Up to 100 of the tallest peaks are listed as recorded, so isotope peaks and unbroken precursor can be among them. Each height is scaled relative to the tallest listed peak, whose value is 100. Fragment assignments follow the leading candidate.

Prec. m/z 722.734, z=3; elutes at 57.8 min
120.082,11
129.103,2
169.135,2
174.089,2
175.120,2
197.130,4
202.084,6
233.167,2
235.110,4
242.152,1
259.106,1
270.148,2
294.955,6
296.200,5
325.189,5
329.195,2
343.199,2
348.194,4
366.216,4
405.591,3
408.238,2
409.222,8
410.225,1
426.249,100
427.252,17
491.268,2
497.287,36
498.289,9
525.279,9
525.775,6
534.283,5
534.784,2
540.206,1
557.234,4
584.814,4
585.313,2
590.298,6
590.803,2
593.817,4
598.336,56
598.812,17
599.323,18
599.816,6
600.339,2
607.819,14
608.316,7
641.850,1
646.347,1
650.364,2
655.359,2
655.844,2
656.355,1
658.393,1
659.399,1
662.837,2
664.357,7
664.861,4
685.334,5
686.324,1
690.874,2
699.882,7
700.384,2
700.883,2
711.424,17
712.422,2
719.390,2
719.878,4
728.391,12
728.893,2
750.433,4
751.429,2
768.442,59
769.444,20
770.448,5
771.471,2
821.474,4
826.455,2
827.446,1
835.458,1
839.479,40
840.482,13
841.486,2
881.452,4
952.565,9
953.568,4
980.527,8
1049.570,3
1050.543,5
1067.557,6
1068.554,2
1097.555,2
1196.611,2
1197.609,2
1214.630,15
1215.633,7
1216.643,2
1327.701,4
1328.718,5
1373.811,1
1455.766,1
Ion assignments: 175.120 -> y1, 329.195 -> y3, 426.249 -> y4, 497.287 -> y5, 598.336 -> y6, 711.424 -> y7, 768.442 -> y8, 839.479 -> y9, 952.565 -> y10, 202.084 -> b2, 259.106 -> b3, 557.234 -> b6, 685.334 -> b7, 881.452 -> b9, 980.527 -> b10, 1067.557 -> b11, 534.283 -> b11 2+, 1214.630 -> b12, 607.819 -> b12 2+, 1327.701 -> b13, 664.357 -> b13 2+, 699.882 -> b14 2+, 1455.766 -> b15, 728.391 -> b15 2+, 835.458 -> b17 2+, 408.238 -> y4-H2O, 409.222 -> y4-NH3, 750.433 -> y8-H2O, 821.474 -> y9-H2O, 540.206 -> b6-NH3, 1050.543 -> b11-NH3, 525.279 -> b11-H2O 2+, 1196.611 -> b12-H2O, 1197.609 -> b12-NH3, 598.812 -> b12-H2O 2+, 655.359 -> b13-H2O 2+, 655.844 -> b13-NH3 2+, 690.874 -> b14-H2O 2+, 719.390 -> b15-H2O 2+, 719.878 -> b15-NH3 2+, 826.455 -> b17-H2O 2+, 174.089 -> a2, 169.135 -> int(PV-CO), 197.130 -> int(PV), 235.110 -> int(SF), 242.152 -> int(IAG), 270.148 -> int(TAP), 296.200 -> int(PVV), 343.199 -> int(AGLT), 348.194 -> int(SFI), 120.082 -> imm(F), 410.225 -> y4-NH3 13C, 427.252 -> y4 13C, 498.289 -> y5 13C, 534.784 -> b11 2+ 13C, 608.316 -> b12 2+ 13C, 664.861 -> b13 2+ 13C, 700.384 -> b14 2+ 13C, 700.883 -> b14 2+ 13C2, 712.422 -> y7 13C, 728.893 -> b15 2+ 13C, 769.444 -> y8 13C, 770.448 -> y8 13C2, 840.482 -> y9 13C, 841.486 -> y9 13C2, 953.568 -> y10 13C, 1068.554 -> b11 13C, 1215.633 -> b12 13C, 1216.643 -> b12 13C2
Putative IDs:
1. NSGPNSKPVVSFIAGLTAPPGR (99%)
Elemental formula: C96H156N28O29
Calculated monoisotopic mass: 2165.1593 Da
Explained intensity: 86%
Bond coverage: 16 of 21
Measured neutral mass: 2165.180 Da
Order not shown by the fragments: N1-S2, P4-S6, P8-V9, P20-G21

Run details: Biological source: Homo sapiens. Spectra were acquired by HCD fragmentation.